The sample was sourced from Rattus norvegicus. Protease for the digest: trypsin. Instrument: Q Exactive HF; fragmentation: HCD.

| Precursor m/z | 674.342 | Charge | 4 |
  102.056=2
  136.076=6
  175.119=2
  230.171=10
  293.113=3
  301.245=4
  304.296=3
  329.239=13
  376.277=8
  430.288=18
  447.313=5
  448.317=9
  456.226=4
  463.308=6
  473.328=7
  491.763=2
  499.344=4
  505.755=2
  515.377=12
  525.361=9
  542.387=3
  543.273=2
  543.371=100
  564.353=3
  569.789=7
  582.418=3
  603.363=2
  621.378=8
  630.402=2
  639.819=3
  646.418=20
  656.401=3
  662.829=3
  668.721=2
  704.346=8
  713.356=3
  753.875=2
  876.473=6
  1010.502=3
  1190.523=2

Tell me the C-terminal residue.
K, that is, lysine.

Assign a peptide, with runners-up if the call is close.
[TMT6plex]-VAHSDDGVQWTVYEEQGTSK[TMT6plex]
P(correct): 99%

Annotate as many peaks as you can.
102.056 [E immonium] | 136.076 [Y immonium] | 230.171 [intact tag] | 301.245 [a(1)] | 329.239 [b(1)] | 376.277 [y(1)] | 456.226 [b(7) 2+] | 463.308 [y(2)] | 505.755 [b(8) 2+] | 564.353 [y(3)] | 569.789 [b(9) 2+] | 603.363 [y(4)-H2O] | 621.378 [y(4)] | 662.829 [b(10) 2+] | 704.346 [b(11)-H2O 2+] | 713.356 [b(11) 2+] | 753.875 [b(12)-H2O 2+] | 1010.502 [b(8)]

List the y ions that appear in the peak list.
y1, y2, y3 and y4.

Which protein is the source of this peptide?
Lactadherin (Mfge8, P70490), residues 363 to 382.

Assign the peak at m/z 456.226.
Identity of m/z 456.226: b(7) 2+ - the first 7 residues (VAHSDDG), charge 2+.

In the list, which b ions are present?
b1, b7, b8, b9, b10 and b11.